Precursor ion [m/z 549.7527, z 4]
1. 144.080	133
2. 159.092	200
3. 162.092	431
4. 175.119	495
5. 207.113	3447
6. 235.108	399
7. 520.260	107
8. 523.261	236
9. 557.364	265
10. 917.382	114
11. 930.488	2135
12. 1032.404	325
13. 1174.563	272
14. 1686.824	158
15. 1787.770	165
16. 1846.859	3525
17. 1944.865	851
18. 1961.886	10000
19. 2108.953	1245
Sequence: SFDC[+57.0215]QLRDEDNAVRWER
Match confidence: 99%
Also possible: none close
PTMs: carbamidomethylation on C4
Formula: C91H138N30O32S
Calculated monoisotopic mass: 2194.9814 Da
Error: +0.1 ppm
Intensity explained: 94%
Bond coverage: 9 of 16
From protein: WD repeat-containing protein 89 (CELE_T18D3.1, Q22540)
Position in protein: 184-200
Taxon: Caenorhabditis elegans
Residues whose order the peaks leave open: L6-D8, N11-E16
Peak annotations:
  1961.89 y15
  1846.86 y14
  207.11 a2
  930.49 y7
  2108.95 y16
  1944.87 y15-NH3
  175.12 y1
  235.11 b2
  1174.56 y9
  523.26 y8(2+)
  159.09 imm. W
  1686.82 y13
  520.26 y12(3+)

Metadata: organism=Caenorhabditis elegans. Recorded for this sample: material: whole worm lysate, RNA bait pulldown; time: gravid adult; medium: NGM plates with E. coli HB101. The protein sample was treated with trypsin for digestion. The instrument used was Q Exactive. Peaks come from MaxQuant's processed lists, in which most multiply charged fragments are given as 1+.